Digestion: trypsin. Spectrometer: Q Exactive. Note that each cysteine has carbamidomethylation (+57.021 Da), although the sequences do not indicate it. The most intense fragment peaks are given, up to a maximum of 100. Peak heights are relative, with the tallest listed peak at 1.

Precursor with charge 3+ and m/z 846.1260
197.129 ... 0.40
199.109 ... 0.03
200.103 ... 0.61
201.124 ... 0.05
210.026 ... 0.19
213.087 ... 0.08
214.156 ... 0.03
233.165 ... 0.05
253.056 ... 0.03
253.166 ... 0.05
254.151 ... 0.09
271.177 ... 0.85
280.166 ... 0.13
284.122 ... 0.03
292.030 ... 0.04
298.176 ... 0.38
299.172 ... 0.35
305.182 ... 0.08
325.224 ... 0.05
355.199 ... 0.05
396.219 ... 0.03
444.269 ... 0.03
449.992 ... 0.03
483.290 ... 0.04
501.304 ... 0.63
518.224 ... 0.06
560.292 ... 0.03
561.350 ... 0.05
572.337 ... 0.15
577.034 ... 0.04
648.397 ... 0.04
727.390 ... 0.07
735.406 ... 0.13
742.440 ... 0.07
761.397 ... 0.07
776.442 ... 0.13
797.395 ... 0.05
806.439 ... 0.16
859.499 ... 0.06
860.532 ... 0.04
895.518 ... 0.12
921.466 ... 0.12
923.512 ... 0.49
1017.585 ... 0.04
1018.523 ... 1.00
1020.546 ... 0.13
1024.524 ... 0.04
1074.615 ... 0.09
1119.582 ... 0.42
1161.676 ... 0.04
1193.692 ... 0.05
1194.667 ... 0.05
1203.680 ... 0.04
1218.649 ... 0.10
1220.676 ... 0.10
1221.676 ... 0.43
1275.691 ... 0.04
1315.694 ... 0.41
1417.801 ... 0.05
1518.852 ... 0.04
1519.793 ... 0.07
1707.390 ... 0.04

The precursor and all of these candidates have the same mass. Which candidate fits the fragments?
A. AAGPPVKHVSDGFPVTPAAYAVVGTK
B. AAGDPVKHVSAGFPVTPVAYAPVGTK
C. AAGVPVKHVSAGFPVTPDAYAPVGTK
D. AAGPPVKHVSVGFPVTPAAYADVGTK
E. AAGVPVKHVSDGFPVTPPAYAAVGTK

AAGVPVKHVSAGFPVTPDAYAPVGTK, choice C.

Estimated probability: 99%
Peak annotations: 1018.523 [y10], 271.177 [a4], 501.304 [y5], 200.103 [b3], 1221.676 [b13], 1119.582 [y11], 1315.694 [y13], 197.129 [int VP], 298.176 [int PVT], 299.172 [b4], 806.439 [y8], 572.337 [y6], 280.166 [int PVT-18], 735.406 [y7], 921.466 [y9], 1218.649 [y12], 1074.615 [b12], 254.151 [int GVP], 213.087 [int PD], 305.182 [y3], 742.440 [b8-18], 1519.793 [y15], 518.224 [int PDAYA], 859.499 [b9], 325.224 [int PVK], 355.199 [int PVGT], 561.350 [int PVKHV], 1417.801 [b15], 201.124 [int VT], 1518.852 [b16], 483.290 [y5-18], 1203.680 [b13-18], 1017.585 [b11], 396.219 [b5], 560.292 [y11(2+)], 199.109 [int TP]